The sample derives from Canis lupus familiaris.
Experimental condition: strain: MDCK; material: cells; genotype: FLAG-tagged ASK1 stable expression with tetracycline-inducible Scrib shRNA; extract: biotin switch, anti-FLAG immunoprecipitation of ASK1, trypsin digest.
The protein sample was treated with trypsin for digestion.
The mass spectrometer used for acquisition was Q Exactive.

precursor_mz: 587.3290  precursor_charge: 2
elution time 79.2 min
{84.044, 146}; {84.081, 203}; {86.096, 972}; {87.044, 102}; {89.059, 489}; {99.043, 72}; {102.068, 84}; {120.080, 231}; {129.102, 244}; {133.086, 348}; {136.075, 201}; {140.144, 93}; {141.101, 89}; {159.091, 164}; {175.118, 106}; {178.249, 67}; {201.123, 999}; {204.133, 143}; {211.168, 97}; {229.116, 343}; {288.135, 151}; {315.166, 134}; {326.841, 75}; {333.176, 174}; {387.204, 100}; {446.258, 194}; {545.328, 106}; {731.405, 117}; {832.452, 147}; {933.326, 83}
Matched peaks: 204.133 is y2 | 333.176 is y3 | 446.258 is y4 | 545.328 is y5 | 731.405 is y6 | 832.452 is y7 | 229.116 is b2 | 129.102 is y1-H2O | 315.166 is y3-H2O | 201.123 is a2 | 288.135 is internal-TW | 387.204 is internal-TWV | 84.044 is imm(E-H2O) | 84.081 is imm(K-NH3) | 86.096 is imm(L/I) | 159.091 is imm(W)
Ranking:
1. DLLTWVIEGK: 99%
Modifications: none; Elemental formula: C55H88N12O16; Calculated monoisotopic mass: 1172.6441 Da; Explained intensity: 67%; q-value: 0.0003; Precursor neutral mass: 1172.643 Da; Stretches of unproven order: D1-L2, G9-K10